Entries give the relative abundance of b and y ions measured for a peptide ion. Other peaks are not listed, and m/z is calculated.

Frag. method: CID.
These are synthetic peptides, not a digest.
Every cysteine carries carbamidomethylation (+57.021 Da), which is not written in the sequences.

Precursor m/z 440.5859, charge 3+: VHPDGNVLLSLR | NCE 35
1. 175.119 (1) <y1>
2. 188.121 (1) <y3(2+)>
3. 225.111 (1) <b4(2+)>
4. 237.135 (3) <b2>
5. 244.663 (1) <y4(2+)>
6. 253.622 (1) <b5(2+)>
7. 288.203 (4) <y2>
8. 334.187 (1) <b3>
9. 350.739 (3) <y6(2+)>
10. 375.235 (35) <y3>
11. 416.719 (87) <b8(2+)>
12. 449.214 (1) <b4>
13. 488.319 (100) <y4>
14. 493.785 (1) <y9(2+)>
15. 506.236 (1) <b5>
16. 516.777 (4) <b10(2+)>
17. 542.311 (4) <y10(2+)>
18. 573.319 (1) <b11(2+)>
19. 601.403 (28) <y5>
20. 610.841 (1) <y11(2+)>
21. 620.279 (15) <b6>
22. 700.472 (1) <y6>
23. 719.347 (54) <b7>
24. 814.515 (1) <y7>
25. 832.431 (9) <b8>
26. 945.515 (1) <b9>
27. 986.563 (1) <y9>

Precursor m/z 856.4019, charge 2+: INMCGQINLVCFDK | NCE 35
1. 262.140 (4) <y2>
2. 359.175 (66) <b3>
3. 409.208 (11) <y3>
4. 448.221 (1) <y7(2+)>
5. 519.205 (6) <b4>
6. 568.792 (1) <y9(2+)>
7. 569.239 (100) <y4>
8. 576.227 (2) <b5>
9. 597.303 (1) <y10(2+)>
10. 668.307 (45) <y5>
11. 677.318 (12) <y11(2+)>
12. 704.285 (14) <b6>
13. 742.838 (69) <y12(2+)>
14. 781.391 (21) <y6>
15. 799.860 (14) <y13(2+)>
16. 817.370 (23) <b7>
17. 895.434 (77) <y7>
18. 931.412 (7) <b8>
19. 1008.518 (41) <y8>
20. 1044.496 (17) <b9>
21. 1136.577 (10) <y9>
22. 1143.565 (39) <b10>
23. 1193.598 (53) <y10>
24. 1303.596 (8) <b11>
25. 1353.629 (32) <y11>
26. 1450.664 (5) <b12>
27. 1484.669 (13) <y12>
28. 1565.691 (7) <b13>
29. 1598.712 (1) <y13>

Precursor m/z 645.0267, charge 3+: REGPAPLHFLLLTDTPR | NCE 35
1. 187.113 (1) <y3(2+)>
2. 256.135 (1) <b5(2+)>
3. 272.172 (3) <y2>
4. 286.151 (1) <b2>
5. 295.151 (1) <y5(2+)>
6. 304.661 (1) <b6(2+)>
7. 343.172 (1) <b3>
8. 361.203 (1) <b7(2+)>
9. 373.219 (19) <y3>
10. 408.235 (1) <y7(2+)>
11. 429.733 (37) <b8(2+)>
12. 440.225 (1) <b4>
13. 464.777 (1) <y8(2+)>
14. 488.246 (16) <y4>
15. 503.267 (49) <b9(2+)>
16. 511.262 (9) <b5>
17. 538.311 (1) <y9(2+)>
18. 559.809 (62) <b10(2+)>
19. 589.294 (40) <y5>
20. 606.840 (14) <y10(2+)>
21. 608.315 (5) <b6>
22. 616.351 (100) <b11(2+)>
23. 672.893 (52) <b12(2+)>
24. 702.378 (49) <y6>
25. 721.399 (31) <b7>
26. 723.417 (20) <b13(2+)>
27. 780.930 (37) <b14(2+)>
28. 795.954 (1) <y14(2+)>
29. 815.462 (46) <y7>
30. 858.458 (9) <b8>
31. 879.981 (2) <b16(2+)>
32. 888.986 (1) <y16(2+)>
33. 928.546 (30) <y8>
34. 1005.526 (1) <b9>
35. 1075.615 (20) <y9>
36. 1118.611 (1) <b10>
37. 1212.674 (2) <y10>
38. 1231.695 (1) <b11>
39. 1325.758 (1) <y11>

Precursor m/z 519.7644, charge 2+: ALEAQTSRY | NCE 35
1. 182.081 (31) <y1>
2. 185.128 (47) <b2>
3. 314.171 (40) <b3>
4. 327.664 (4) <y5(2+)>
5. 338.182 (23) <y2>
6. 363.182 (3) <y6(2+)>
7. 385.208 (51) <b4>
8. 425.214 (59) <y3>
9. 427.704 (46) <y7(2+)>
10. 429.227 (80) <b8(2+)>
11. 484.246 (10) <y8(2+)>
12. 513.267 (1) <b5>
13. 526.262 (95) <y4>
14. 614.314 (27) <b6>
15. 654.321 (79) <y5>
16. 701.346 (8) <b7>
17. 725.358 (100) <y6>
18. 854.400 (91) <y7>
19. 857.448 (76) <b8>
20. 967.484 (1) <y8>

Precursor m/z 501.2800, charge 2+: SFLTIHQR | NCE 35
1. 175.119 (12) <y1>
2. 235.108 (57) <b2>
3. 277.164 (9) <y4(2+)>
4. 303.178 (42) <y2>
5. 327.688 (12) <y5(2+)>
6. 348.192 (17) <b3>
7. 350.195 (6) <b6(2+)>
8. 384.230 (82) <y6(2+)>
9. 414.224 (4) <b7(2+)>
10. 440.236 (88) <y3>
11. 449.239 (22) <b4>
12. 457.764 (13) <y7(2+)>
13. 553.320 (51) <y4>
14. 562.324 (5) <b5>
15. 654.368 (100) <y5>
16. 699.382 (22) <b6>
17. 767.452 (59) <y6>
18. 827.441 (9) <b7>
19. 914.521 (1) <y7>

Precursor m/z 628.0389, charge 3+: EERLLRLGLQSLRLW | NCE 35
1. 205.097 (19) <y1>
2. 208.100 (2) <b3(2+)>
3. 237.645 (1) <y3(2+)>
4. 259.092 (1) <b2>
5. 294.187 (1) <y4(2+)>
6. 318.181 (13) <y2>
7. 321.184 (1) <b5(2+)>
8. 337.703 (2) <y5(2+)>
9. 401.732 (4) <y6(2+)>
10. 415.194 (12) <b3>
11. 458.274 (3) <y7(2+)>
12. 474.282 (20) <y3>
13. 540.830 (25) <b9(2+)>
14. 587.366 (33) <y4>
15. 604.859 (11) <b10(2+)>
16. 621.378 (1) <y10(2+)>
17. 641.362 (26) <b5>
18. 648.375 (17) <b11(2+)>
19. 674.398 (93) <y5>
20. 677.919 (44) <y11(2+)>
21. 704.917 (29) <b12(2+)>
22. 734.462 (75) <y12(2+)>
23. 782.968 (10) <b13(2+)>
24. 797.463 (4) <b6>
25. 802.457 (86) <y6>
26. 812.512 (3) <y13(2+)>
27. 839.510 (100) <b14(2+)>
28. 910.547 (1) <b7>
29. 915.541 (18) <y7>
30. 967.568 (1) <b8>
31. 972.562 (29) <y8>
32. 1080.652 (1) <b9>
33. 1085.647 (27) <y9>
34. 1208.711 (1) <b10>
35. 1295.743 (1) <b11>
36. 1408.827 (1) <b12>